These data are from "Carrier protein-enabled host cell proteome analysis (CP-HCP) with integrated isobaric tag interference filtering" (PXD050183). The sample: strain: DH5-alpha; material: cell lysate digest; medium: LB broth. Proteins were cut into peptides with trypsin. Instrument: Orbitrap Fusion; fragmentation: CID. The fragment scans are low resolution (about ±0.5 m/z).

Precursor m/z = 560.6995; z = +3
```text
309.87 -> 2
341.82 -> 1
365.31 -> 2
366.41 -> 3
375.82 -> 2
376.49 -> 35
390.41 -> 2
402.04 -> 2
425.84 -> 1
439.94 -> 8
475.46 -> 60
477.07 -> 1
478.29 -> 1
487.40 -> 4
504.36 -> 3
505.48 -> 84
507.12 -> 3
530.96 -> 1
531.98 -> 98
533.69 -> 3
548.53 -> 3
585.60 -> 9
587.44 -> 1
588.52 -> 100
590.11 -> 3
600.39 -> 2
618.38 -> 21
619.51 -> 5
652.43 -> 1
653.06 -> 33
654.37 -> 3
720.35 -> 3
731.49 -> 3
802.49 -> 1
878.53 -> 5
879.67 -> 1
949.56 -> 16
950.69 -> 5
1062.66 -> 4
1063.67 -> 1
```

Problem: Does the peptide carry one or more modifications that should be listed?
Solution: Yes, the peptide carries a TMT 6/10/11-plex tag on the N-terminus and a TMT 6/10/11-plex tag on K11.

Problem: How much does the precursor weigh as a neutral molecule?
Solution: 1679.077 Da, the result of (m/z minus 1.00728) times 3.

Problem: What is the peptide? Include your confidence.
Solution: (+229.16)-ELLPPVALLEK(+229.16) [99%]

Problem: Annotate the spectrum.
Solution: {"y1 +K(+229.16)": 376.49, "y2 +E": 505.48, "y3 +L": 618.38, "y4 +L": 731.49, "y4^2": 366.41, "y5 +A": 802.49, "y5^2": 402.04, "y8^2 +PPV": 548.53, "b3 +(+229.16)-ELL": 585.60, "b6 +PPV": 878.53, "b6^2": 439.94, "b7 +A": 949.56, "b7^2": 475.46, "b8 +L": 1062.66, "b8^2": 531.98, "b9^2 +L": 588.52, "b10^2 +E": 653.06, "y2-18": 487.40, "y3-18": 600.39, "y3 iso1": 619.51, "b6 iso1": 879.67, "b7 iso1": 950.69, "b8 iso1": 1063.67}

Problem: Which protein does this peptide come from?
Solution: Phospho-2-dehydro-3-deoxyheptonate aldolase, Phe-sensitive (aroG, P0AB92), residues 15 to 25.

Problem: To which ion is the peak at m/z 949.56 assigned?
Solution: The peak at m/z 949.56 is the ion b7, which here means the first 7 residues (ELLPPVA), charge 1+.

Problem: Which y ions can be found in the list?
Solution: y1, y2, y3, y4, y5 and y8.